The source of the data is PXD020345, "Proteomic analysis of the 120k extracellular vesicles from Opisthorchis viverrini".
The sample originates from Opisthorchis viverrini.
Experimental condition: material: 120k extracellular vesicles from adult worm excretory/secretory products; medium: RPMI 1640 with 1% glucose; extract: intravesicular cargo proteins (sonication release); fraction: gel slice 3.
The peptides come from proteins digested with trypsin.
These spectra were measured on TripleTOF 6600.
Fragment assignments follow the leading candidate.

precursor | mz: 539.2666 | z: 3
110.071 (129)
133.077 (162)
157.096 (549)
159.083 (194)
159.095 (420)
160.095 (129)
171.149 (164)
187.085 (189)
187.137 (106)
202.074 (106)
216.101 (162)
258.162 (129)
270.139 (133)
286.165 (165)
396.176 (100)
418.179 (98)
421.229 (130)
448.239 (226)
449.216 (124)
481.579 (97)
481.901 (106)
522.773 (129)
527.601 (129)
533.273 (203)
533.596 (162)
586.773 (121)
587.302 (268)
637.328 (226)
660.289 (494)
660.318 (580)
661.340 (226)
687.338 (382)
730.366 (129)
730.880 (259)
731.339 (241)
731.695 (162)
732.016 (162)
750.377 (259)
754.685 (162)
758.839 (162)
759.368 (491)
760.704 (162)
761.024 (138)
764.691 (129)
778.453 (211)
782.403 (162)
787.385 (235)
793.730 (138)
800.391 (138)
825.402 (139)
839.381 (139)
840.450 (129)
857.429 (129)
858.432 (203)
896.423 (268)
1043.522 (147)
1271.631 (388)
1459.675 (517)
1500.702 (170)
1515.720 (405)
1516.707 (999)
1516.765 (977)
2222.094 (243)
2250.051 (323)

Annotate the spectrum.
y3 at 448.239, y5 at 660.318, y6 at 759.368, y7 at 896.423, y8 at 1043.522, y9++ at 586.773, y10 at 1271.631, y12 at 1459.675, y12++ at 730.366, y13 at 1516.707, y13++ at 758.839, b2 at 157.096, b8 at 857.429, y3-NH3++ at 216.101, y13-NH3++ at 750.377, b8-H2O at 839.381, precursor-H2O+++ at 533.273, precursor-NH3+++ at 533.596, HVPD internal at 449.216, imm. H at 110.071

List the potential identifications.
VGSTVEFHVPDIC[Carbamidomethyl]R (firm)

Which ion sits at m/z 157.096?
m/z 157.096 is b2: the first 2 residues (VG), charge 1+.

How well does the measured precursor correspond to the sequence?
A theoretical m/z of 539.2681 puts the error at -2.8 ppm.

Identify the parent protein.
CD36 family protein (T265_09677, A0A074Z504), residues 763 to 776 (shared; other genes: 1).